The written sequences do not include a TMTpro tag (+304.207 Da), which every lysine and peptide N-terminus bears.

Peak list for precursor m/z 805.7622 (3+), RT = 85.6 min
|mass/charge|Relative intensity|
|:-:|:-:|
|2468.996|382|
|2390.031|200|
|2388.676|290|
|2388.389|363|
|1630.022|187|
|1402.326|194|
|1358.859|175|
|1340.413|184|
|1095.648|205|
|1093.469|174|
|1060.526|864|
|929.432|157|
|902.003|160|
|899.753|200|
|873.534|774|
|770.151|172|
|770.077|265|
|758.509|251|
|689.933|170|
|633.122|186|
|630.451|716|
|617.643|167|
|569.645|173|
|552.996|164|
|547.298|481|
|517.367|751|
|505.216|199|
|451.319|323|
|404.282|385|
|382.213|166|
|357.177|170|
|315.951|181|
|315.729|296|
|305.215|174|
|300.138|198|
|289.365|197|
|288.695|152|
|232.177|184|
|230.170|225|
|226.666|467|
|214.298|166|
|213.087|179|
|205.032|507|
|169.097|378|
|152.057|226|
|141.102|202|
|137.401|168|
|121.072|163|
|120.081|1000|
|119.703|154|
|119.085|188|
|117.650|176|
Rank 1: VLLQDFTGIPAM(+15.99)VDFAAMR - 45%; else VLLQDFTGIPAMVDFAAM(+15.99)R - 40%
Localization is not certain.
Protein match: Iron-responsive element-binding protein 2 (IREB2, P48200) | Position in protein: 85-103
Interpreted peaks under the best match:
120.081,imm F
305.215,whole tag
357.177,int(LQD)
404.282,b1
517.367,b2
630.451,b3
758.509,b4
873.534,b5
1060.526,y10-64

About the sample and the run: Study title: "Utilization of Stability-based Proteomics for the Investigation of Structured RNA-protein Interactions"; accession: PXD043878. Origin (species): Homo sapiens. Conditions of this sample: strain: LNCaP; material: nuclear lysate. The protease used was trypsin. Fragmentation by HCD; spectra measured on Orbitrap Exploris 480.